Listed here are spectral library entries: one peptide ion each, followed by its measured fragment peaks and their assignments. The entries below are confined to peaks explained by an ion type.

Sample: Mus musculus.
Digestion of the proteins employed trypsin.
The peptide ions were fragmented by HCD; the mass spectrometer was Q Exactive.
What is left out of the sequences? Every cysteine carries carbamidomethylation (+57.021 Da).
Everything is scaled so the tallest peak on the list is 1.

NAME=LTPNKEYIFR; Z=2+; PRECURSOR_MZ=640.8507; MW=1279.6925
|MZ|Abundance|Ion|
|---:|---:|---:|
|102.055|0.37|immonium E|
|120.080|0.46|immonium F|
|136.075|0.15|immonium Y|
|175.118|0.76|y1|
|187.144|0.42|a2|
|215.139|0.21|b2|
|322.187|0.11|y2|
|340.198|0.09|internal PNK|
|426.234|0.55|b4|
|435.269|0.11|y3|
|476.747|0.11|y7-NH3²⁺|
|485.259|0.19|y7²⁺|
|524.784|0.12|y8-H2O²⁺|
|525.275|0.41|y8-NH3²⁺|
|533.787|1.00|y8²⁺|
|584.311|0.15|y9²⁺|
|598.333|0.30|y4|
|631.849|0.13|parent-H2O²⁺|
|727.372|0.49|y5|
|855.465|0.46|y6|
|969.512|0.34|y7|
|1049.536|0.09|y8-NH3|
|1066.566|0.67|y8|
//
P(correct): 99%

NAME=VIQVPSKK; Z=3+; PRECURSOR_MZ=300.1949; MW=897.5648
|MZ|Abundance|Ion|
|---:|---:|---:|
|70.065|0.22|immonium P|
|72.081|1.00|immonium V|
|74.060|0.05|y1²⁺|
|84.045|0.07|immonium Q-NH3|
|84.081|0.18|immonium K-NH3|
|86.097|0.91|immonium L/I|
|101.071|0.05|immonium Q|
|129.102|0.28|y1-H2O|
|130.086|0.07|y1-NH3|
|147.112|0.09|y1|
|157.097|0.01|internal PS-CO|
|169.133|0.02|internal VP-CO|
|185.092|0.03|internal PS|
|185.164|0.19|a2|
|197.128|0.02|internal VP|
|198.123|0.02|internal SK-H2O|
|200.139|0.16|internal QV-CO|
|213.159|0.03|b2|
|214.154|0.01|internal IQ-CO|
|216.134|0.09|internal SK|
|221.143|0.02|y4-H2O²⁺|
|228.134|0.02|internal QV|
|230.149|0.11|y4²⁺|
|242.149|0.18|internal IQ|
|257.197|0.02|y2-H2O|
|275.207|0.05|y2|
|295.176|0.02|internal PSK-H2O|
|313.186|0.11|internal PSK|
|334.707|0.08|y6-H2O²⁺|
|335.197|0.04|y6-NH3²⁺|
|341.217|0.02|b3|
|344.227|0.02|y3-H2O|
|362.239|0.08|y3|
|412.255|0.02|internal VPSK|
|441.282|0.04|y4-H2O|
|459.291|0.33|y4|
|540.351|0.02|y5-H2O|
|558.361|0.10|y5|
|668.407|0.02|y6-H2O|
|669.390|0.04|y6-NH3|
|686.417|0.03|y6|
//
P(correct): 99%

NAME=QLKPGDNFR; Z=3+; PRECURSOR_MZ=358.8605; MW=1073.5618
|MZ|Abundance|Ion|
|---:|---:|---:|
|84.045|0.33|immonium Q-NH3|
|84.081|0.70|immonium K-NH3|
|86.097|0.84|immonium L/I|
|87.055|0.11|immonium N|
|88.039|0.21|immonium D|
|101.071|0.09|a1|
|112.087|0.09|immonium R-NH3|
|120.080|0.14|immonium F|
|155.081|0.03|internal PG|
|158.092|0.14|y1-NH3|
|175.118|1.00|y1|
|224.138|0.15|b2-H2O|
|225.122|0.04|b2-NH3|
|254.149|0.04|b5-NH3²⁺|
|270.108|0.09|internal PGD|
|305.160|0.08|y2-NH3|
|311.169|0.04|b6-H2O²⁺|
|322.186|0.36|y2|
|344.656|0.05|y6-NH3²⁺|
|352.234|0.06|b3-H2O|
|352.857|0.39|parent-H2O³⁺|
|353.168|0.12|y6²⁺|
|353.217|0.10|b3-NH3|
|398.202|0.04|internal KPGD|
|408.703|0.03|y7-NH3²⁺|
|417.216|0.05|y7²⁺|
|419.202|0.14|y3-NH3|
|436.229|0.35|y3|
|450.268|0.05|b4-NH3|
|506.310|0.03|b5-H2O|
|507.291|0.13|b5-NH3|
|534.229|0.07|y4-NH3|
|551.256|0.13|y4|
|591.248|0.10|y5-NH3|
|608.278|0.22|y5|
|622.316|0.04|b6-NH3|
|688.301|0.10|y6-NH3|
|705.329|0.48|y6|
//
P(correct): 99%

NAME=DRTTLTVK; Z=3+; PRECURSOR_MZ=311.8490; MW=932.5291
|MZ|Abundance|Ion|
|---:|---:|---:|
|72.081|0.12|immonium V|
|74.060|0.35|y1²⁺|
|84.081|0.31|immonium K-NH3|
|86.097|1.00|immonium L/I|
|88.039|0.11|a1|
|101.107|0.02|immonium K|
|112.087|0.03|immonium R-NH3|
|129.102|0.23|y1-H2O|
|130.086|0.29|y1-NH3|
|147.112|0.53|y1|
|165.112|0.02|y3-H2O²⁺|
|173.128|0.34|internal TV-CO|
|174.117|0.03|y3²⁺|
|175.107|0.03|internal TT-CO|
|183.112|0.03|internal TV-H2O|
|187.144|0.02|internal TL-CO|
|197.128|0.03|internal TL-H2O|
|201.123|0.06|internal TV|
|203.101|0.01|internal TT|
|215.138|0.02|internal TL|
|228.170|0.02|y2-H2O|
|228.613|0.02|b4-H2O²⁺|
|246.180|0.11|y2|
|255.108|0.13|b2-NH3|
|272.134|0.12|b2|
|341.192|0.02|internal RTT-H2O|
|345.186|0.03|a3|
|347.228|0.25|y3|
|355.171|0.03|b3-H2O|
|359.202|0.01|internal RTT|
|373.182|0.08|b3|
|442.302|0.05|y4-H2O|
|446.235|0.11|a4|
|456.219|0.13|b4-H2O|
|460.311|0.04|y4|
|474.229|0.26|b4|
|559.319|0.03|a5|
|587.311|0.02|b5|
//
P(correct): 99%